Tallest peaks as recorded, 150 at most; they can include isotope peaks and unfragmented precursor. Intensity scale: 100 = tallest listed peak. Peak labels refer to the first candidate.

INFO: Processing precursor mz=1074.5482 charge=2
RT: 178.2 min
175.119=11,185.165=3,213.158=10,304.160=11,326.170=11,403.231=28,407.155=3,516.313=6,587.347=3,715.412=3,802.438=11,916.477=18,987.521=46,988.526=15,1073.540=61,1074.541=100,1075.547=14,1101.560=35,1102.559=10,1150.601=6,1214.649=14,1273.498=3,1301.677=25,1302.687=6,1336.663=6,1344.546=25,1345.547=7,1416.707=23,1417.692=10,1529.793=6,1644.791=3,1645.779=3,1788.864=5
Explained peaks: y1 = 175.119 | y2 = 304.160 | y3 = 403.231 | y4 = 516.313 | y5 = 587.347 | y6 = 715.412 | y7 = 802.438 | y9 = 987.521 | y10 = 1101.560 | y11 = 1214.649 | y12 = 1301.677 | y13 = 1416.707 | y14 = 1529.793 | y15 = 1644.791 | y17 = 1788.864 | b2 = 213.158 | a2 = 185.165 | p(2+) = 1074.541 | internal FGSD = 407.155 | y9 iso1 = 988.526 | y10 iso1 = 1102.559 | y12 iso1 = 1302.687
Sequences that fit: {"VLFGSDLDSLNGQSQAIVER": "confident, 99%"}
Molecular formula: C92H150N26O33 | Error: -1.9 ppm | Explained intensity: 70% | Backbone bonds with an ion: 16 of 19 | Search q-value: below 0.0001 | Measured neutral mass: 2147.082 Da | Residues the ladder does not order: V1-L2, G4-S5, G12-Q13

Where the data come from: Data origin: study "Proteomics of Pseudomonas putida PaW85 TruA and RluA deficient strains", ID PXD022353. Taxonomy: Pseudomonas putida KT2440. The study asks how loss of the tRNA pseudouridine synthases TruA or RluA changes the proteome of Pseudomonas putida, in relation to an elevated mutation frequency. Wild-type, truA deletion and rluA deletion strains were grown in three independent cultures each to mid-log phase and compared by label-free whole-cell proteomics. Recorded for this sample: strain: PaW85 (KT2440 isogenic); material: whole cells; genotype: truA deletion; medium: M9 glucose + casamino acids; time: mid-log phase. Enzymatic digestion was performed using trypsin. The experiment used LTQ Orbitrap XL as its mass spectrometer.